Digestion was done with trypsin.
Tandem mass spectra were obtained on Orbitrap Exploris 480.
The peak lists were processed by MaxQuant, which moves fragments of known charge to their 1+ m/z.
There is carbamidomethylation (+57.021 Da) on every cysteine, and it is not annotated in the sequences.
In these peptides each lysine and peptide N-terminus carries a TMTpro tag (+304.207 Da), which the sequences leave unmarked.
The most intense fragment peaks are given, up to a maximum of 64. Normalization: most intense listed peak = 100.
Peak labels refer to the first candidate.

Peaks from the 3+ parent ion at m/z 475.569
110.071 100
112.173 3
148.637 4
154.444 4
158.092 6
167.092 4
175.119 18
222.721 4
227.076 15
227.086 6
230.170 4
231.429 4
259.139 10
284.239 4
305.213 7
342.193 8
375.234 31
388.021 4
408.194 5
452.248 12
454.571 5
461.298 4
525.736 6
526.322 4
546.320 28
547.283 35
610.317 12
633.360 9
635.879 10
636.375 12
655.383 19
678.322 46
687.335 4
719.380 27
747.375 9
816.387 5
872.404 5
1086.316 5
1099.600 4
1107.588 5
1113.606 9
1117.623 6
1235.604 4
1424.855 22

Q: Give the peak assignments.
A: 175.119: y1 +R; 375.234: y3 +VT; 547.283: y5 +GD; 678.322: y6 +M; 408.194: y7^2+ +H; 872.404: y8 +G; 452.248: b1 +M[+15.9949]; 610.317: b3 +TG; 747.375: b4 +H; 525.736: b7^2+ +MGD; 158.092: y1-NH3; 259.139: y2-NH3; 546.320: b3-CH4SO; 719.380: a4; 110.071: H immonium; 305.213: cleaved tag

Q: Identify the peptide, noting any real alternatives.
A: M[+15.9949]TGHMGDVTR (99%)

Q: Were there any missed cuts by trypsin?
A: Missed sites: 0.

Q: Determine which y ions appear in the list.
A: y1, y3, y5, y6, y7 and y8.

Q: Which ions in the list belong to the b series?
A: b1, b3, b4 and b7.

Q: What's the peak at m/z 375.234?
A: The peak at m/z 375.234 is y3: the last 3 residues (VTR), charge 1+.